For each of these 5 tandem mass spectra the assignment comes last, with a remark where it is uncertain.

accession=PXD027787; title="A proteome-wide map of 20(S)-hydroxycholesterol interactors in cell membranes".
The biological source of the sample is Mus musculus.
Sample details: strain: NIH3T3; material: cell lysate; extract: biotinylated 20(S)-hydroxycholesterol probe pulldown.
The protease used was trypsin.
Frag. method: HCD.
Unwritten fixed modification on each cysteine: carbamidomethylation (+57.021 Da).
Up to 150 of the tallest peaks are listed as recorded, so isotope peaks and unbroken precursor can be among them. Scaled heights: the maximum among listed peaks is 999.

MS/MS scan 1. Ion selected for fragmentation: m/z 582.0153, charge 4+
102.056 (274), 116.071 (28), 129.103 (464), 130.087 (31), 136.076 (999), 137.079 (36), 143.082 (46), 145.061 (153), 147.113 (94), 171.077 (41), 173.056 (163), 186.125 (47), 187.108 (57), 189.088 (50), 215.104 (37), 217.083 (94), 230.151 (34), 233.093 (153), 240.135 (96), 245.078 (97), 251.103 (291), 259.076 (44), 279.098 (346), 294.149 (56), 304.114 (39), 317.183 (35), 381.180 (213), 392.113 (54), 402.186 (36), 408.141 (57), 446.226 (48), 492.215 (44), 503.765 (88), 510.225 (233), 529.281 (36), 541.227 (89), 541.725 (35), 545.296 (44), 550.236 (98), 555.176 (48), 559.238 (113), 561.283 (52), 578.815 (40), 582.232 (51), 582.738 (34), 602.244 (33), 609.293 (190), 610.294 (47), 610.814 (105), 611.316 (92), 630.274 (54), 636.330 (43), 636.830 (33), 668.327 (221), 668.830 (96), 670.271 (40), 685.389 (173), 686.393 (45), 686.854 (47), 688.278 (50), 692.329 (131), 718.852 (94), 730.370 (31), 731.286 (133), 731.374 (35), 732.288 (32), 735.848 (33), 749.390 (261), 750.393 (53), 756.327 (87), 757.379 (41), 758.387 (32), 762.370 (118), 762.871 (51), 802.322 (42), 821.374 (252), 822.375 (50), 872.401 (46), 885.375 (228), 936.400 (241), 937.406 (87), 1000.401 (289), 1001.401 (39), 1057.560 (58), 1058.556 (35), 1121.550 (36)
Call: [Carbamyl]-EGKEDEASTDVDEKPKETM[Oxidation]K
Match confidence: tentative
Fragment assignments: immonium E 102.06; y1-H2O 129.10; y1-NH3 130.09; a1 145.06; y1 147.11; b3-NH3++ 171.08; b1 173.06; y2-CH4SO 230.15; y2 294.15; internal-STD 304.11; y8++ 503.77; y9-CH4SO++ 529.28; y9++ 561.28; y10-CH4SO++ 578.82; b5 602.24; y10++ 610.81; y10++ isotope 611.32; y11-CH4SO++ 636.33; y11-CH4SO++ isotope 636.83; y11++ 668.33; y11++ isotope 668.83; y6-CH4SO 685.39; y6-CH4SO isotope 686.39; y12-CH4SO++ 686.85; y12++ 718.85; y13-CH4SO++ 730.37; b6 731.29; y6-H2O 731.37; b6 isotope 732.29; y6 749.39; y6 isotope 750.39; y13++ 762.37; y13++ isotope 762.87; b7 802.32; y9-CH4SO 1057.56; y9-CH4SO isotope 1058.56; y9 1121.55

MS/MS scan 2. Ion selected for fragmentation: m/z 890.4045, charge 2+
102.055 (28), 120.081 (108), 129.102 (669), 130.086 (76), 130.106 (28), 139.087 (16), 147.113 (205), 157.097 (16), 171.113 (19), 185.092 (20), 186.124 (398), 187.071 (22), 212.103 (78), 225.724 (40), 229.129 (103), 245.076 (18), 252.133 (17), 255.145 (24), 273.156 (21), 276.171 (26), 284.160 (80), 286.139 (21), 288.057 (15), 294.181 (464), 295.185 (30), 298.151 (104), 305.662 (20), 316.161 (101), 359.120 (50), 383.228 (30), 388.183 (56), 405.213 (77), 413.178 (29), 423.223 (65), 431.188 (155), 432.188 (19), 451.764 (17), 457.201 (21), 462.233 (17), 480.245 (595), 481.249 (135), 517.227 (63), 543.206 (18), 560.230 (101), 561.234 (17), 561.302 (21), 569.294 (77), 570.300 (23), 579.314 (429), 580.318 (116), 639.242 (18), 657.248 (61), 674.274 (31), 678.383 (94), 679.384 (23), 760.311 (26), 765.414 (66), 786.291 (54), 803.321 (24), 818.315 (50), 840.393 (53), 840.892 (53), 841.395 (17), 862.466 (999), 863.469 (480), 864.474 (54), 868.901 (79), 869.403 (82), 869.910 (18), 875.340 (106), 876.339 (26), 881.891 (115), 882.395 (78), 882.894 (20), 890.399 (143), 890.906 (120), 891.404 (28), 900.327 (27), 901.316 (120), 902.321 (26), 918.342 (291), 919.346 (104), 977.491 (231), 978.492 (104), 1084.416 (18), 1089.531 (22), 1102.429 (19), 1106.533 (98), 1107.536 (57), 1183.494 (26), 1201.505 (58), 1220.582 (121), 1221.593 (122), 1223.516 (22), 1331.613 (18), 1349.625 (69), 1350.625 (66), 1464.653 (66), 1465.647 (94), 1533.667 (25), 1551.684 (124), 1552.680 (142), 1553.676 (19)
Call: [Carbamyl]-GKSDENEDPSVVGEFK
Match confidence: good
Fragment assignments: immonium E 102.06; immonium F 120.08; y1-H2O 129.10; y1-NH3 130.09; y1-H2O isotope 130.11; y1 147.11; internal-VG 157.10; internal-PS 185.09; internal-GE 187.07; b2-NH3 212.10; b2 229.13; internal-DE 245.08; y2-H2O 276.17; internal-PSV 284.16; internal-VGE 286.14; y2 294.18; y2 isotope 295.19; b3-H2O 298.15; b3 316.16; internal-DEN 359.12; internal-PSVV 383.23; y3-H2O 405.21; b4-H2O 413.18; y3 423.22; b4 431.19; b4 isotope 432.19; y4-H2O 462.23; y4 480.25; y4 isotope 481.25; b5-NH3 543.21; b5 560.23; b5 isotope 561.23; y5-H2O 561.30; internal-PSVVGE 569.29; internal-PSVVGE isotope 570.30; y5 579.31; y5 isotope 580.32; b6-NH3 657.25; b6 674.27; y6 678.38; y6 isotope 679.38; y7 765.41; b7-NH3 786.29; b7 803.32; y15++ 840.39; y15++ isotope 840.89; y15++ 2nd isotope 841.40; y8 862.47; y8 isotope 863.47; y8 2nd isotope 864.47; parent-NH3++ 881.89; parent-NH3++ isotope 882.40; parent-NH3++ 2nd isotope 882.89; b8-H2O 900.33; b8-NH3 901.32; b8-NH3 isotope 902.32; b8 918.34; b8 isotope 919.35; y9 977.49; y9 isotope 978.49; b10-H2O 1084.42; b10 1102.43; y10 1106.53; y10 isotope 1107.54; b11-H2O 1183.49; b11 1201.51; y11 1220.58; y11 isotope 1221.59; y12-H2O 1331.61; y12 1349.63; y12 isotope 1350.63; y13 1464.65; y13 isotope 1465.65; y14-H2O 1533.67; y14 1551.68; y14 isotope 1552.68; y14 2nd isotope 1553.68

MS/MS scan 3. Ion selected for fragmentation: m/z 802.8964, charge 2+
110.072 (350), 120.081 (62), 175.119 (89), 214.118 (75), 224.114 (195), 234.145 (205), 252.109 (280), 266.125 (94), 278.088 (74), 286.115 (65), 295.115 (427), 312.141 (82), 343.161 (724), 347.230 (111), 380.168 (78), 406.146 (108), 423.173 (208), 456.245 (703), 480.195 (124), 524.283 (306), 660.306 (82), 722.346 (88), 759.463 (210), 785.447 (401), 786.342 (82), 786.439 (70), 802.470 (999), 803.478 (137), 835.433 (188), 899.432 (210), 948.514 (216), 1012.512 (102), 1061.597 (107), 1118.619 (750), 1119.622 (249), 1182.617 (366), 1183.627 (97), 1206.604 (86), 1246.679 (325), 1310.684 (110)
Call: [Carbamyl]-NHQGLLLM[Oxidation]DTTFR
Match confidence: fair
Fragment assignments: immonium H 110.07; immonium F 120.08; y1 175.12; b2-NH3 278.09; b2 295.12; b3-NH3 406.15; b3 423.17; b4 480.20; y4 524.28; y6-CH4SO 722.35; y6 786.34; y7-CH4SO 835.43; y7 899.43; y8-CH4SO 948.51; y8 1012.51; y9-CH4SO 1061.60; y10-CH4SO 1118.62; y10-CH4SO isotope 1119.62; y10 1182.62; y10 isotope 1183.63; y11-CH4SO 1246.68; y11 1310.68

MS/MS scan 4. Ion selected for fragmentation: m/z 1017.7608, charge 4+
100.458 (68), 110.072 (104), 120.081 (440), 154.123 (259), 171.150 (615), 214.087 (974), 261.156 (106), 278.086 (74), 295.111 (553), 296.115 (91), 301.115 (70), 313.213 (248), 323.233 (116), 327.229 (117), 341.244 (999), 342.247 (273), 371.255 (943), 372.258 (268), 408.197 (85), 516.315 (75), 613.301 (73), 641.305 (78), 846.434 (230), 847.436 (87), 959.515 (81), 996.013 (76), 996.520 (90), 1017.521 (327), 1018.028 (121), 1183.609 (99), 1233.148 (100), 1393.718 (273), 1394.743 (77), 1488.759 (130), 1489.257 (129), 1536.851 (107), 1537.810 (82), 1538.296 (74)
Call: FM[Oxidation]IGNGENLVDFTFVENVVHGHILAAEHLSQDAALGGK picked at isotope +2
Match confidence: fair
Next best: FM[Oxidation]IGN[Deamidated]GENLVDFTFVENVVHGHILAAEHLSQDAALGGK picked at isotope +1 (speculative)
The extra dalton could be deamidation or an isotope peak.
Fragment assignments (top candidate): immonium H 110.07; immonium F 120.08; y3 261.16; b2 295.11; b2 isotope 296.12; internal-NGE 301.12; b3 408.20; y6 516.32; y9 846.43; y9 isotope 847.44; y10 959.52; y23++ 1183.61; y24++ 1233.15

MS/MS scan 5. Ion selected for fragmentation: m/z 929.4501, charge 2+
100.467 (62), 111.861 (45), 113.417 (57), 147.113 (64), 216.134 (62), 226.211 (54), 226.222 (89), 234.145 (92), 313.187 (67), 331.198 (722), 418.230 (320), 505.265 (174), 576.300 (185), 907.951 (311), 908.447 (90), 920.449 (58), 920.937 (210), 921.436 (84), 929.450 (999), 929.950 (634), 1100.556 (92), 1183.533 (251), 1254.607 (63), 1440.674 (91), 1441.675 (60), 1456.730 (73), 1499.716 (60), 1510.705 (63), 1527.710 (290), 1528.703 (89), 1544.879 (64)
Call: [Carbamyl]-GEATAERPGEAAVASSPSK
Match confidence: good
Fragment assignments: y1 147.11; y2-H2O 216.13; y2 234.15; y3-H2O 313.19; y3 331.20; y4 418.23; y5 505.27; y6 576.30; parent-H2O++ 920.45; parent-NH3++ 920.94; parent-NH3++ isotope 921.44; parent++ 929.45; parent++ isotope 929.95; y12 1100.56; b12 1183.53; b15 1440.67; b15 isotope 1441.68; y15 1456.73; a16 1499.72; b16 1527.71; b16 isotope 1528.70